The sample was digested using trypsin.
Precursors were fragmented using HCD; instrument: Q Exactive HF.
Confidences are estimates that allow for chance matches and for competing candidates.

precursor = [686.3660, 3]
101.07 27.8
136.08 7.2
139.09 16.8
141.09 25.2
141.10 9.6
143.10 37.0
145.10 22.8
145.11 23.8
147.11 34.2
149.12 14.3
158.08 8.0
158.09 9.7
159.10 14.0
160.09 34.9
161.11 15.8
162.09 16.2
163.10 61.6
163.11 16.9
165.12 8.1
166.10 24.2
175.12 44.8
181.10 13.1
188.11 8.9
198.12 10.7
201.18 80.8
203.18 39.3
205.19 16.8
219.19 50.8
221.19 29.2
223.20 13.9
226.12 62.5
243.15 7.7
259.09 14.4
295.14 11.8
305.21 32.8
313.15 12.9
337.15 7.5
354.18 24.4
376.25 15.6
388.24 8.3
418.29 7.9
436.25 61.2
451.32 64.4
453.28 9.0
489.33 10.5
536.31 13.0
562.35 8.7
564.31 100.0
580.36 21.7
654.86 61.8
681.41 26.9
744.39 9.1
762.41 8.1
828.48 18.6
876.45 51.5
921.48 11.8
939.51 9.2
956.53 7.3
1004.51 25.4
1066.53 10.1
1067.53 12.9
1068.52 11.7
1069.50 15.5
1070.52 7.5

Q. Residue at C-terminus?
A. Residue: lysine (K).

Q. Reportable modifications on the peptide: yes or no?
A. Yes, the peptide is modified: an iTRAQ 8-plex tag on the N-terminus and an iTRAQ 8-plex tag on K12.

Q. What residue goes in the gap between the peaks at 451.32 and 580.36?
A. Spacing 129.04 -> glutamate (E), residue mass 129.04.

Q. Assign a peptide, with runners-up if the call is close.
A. [iTRAQ8plex]-MQPTNPQQFTEK[iTRAQ8plex]
Probability correct: 99%

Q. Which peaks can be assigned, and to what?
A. 451.32 is y1 | 580.36 is y2 | 681.41 is y3 | 828.48 is y4 | 956.53 is y5 | 436.25 is b1 | 564.31 is b2 | 762.41 is b4 | 876.45 is b5 | 562.35 is y2-H2O | 939.51 is y5-NH3 | 744.39 is b4-H2O | 536.31 is a2 | 295.14 is int PTN-H2O | 313.15 is int PTN | 354.18 is int PQQ | 101.07 is imm(Q) | 305.21 is intact tag

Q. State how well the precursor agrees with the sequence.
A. The theoretical value, m/z 686.3697, yields a relative error of -5.4 ppm.

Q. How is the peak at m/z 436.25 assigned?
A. The peak at m/z 436.25 is the ion b1, which here means the first residue (M), charge 1+.

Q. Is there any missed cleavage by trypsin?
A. Missed sites: 0.